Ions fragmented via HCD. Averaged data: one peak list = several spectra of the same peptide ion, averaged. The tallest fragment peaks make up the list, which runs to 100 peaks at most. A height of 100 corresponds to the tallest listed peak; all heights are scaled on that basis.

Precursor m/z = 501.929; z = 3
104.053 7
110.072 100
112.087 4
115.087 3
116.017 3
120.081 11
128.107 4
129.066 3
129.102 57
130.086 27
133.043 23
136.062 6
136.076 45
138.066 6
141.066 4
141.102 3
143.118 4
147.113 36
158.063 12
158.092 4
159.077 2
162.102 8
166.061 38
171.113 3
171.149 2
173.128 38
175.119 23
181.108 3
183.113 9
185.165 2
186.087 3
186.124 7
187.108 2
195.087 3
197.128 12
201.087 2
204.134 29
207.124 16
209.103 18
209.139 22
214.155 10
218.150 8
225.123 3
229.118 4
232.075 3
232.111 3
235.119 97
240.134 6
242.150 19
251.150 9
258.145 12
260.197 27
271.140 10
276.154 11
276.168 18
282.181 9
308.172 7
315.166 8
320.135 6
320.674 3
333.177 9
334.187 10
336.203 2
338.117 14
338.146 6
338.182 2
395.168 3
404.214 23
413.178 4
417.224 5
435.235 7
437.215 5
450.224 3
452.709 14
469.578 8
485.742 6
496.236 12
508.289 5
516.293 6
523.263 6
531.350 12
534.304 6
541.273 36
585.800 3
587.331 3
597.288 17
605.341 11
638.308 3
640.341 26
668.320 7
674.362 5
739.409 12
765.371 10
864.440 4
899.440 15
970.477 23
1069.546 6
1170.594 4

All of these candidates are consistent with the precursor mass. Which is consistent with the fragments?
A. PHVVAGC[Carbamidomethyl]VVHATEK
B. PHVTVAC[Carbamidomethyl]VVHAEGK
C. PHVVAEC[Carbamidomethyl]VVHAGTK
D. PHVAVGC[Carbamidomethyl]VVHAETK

Candidate B: PHVTVAC[Carbamidomethyl]VVHAEGK. Matched b and y ions: 6 for A, 23 for B, 6 for C and 5 for D.

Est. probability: 0.99
Interpreted peaks: y1 147.11; y2 204.13; y3 333.18; y4 404.21; y5 541.27; y5^2 271.14; y6 640.34; y6^2 320.67; y7 739.41; y8 899.44; y8^2 450.22; y9 970.48; y9^2 485.74; y10 1069.55; y11 1170.59; y11^2 585.80; y13^3 469.58; b2 235.12; b3 334.19; b4 435.24; b5 534.30; b6 605.34; b7 765.37; b8 864.44; y1-H2O 129.10; y1-NH3 130.09; y2-H2O 186.12; y2-NH3 187.11; y3-H2O 315.17; y5-H2O 523.26; b4-H2O 417.22; b5-H2O 516.29; b6-H2O 587.33; a2 207.12; int. VA-CO 143.12; int. VA 171.11; int. HA-CO 181.11; int. AE 201.09; int. HA 209.10; int. AC[Carbamidomethyl] 232.08; int. VHA 308.17; int. HAE-H2O 320.14; int. VVH 336.20; int. HAE 338.15; int. HVT 338.18; int. HAEG 395.17; int. VHAE 437.22; int. C[Carbamidomethyl]VVH 496.24; imm(H) 110.07; imm(C(cam)) 133.04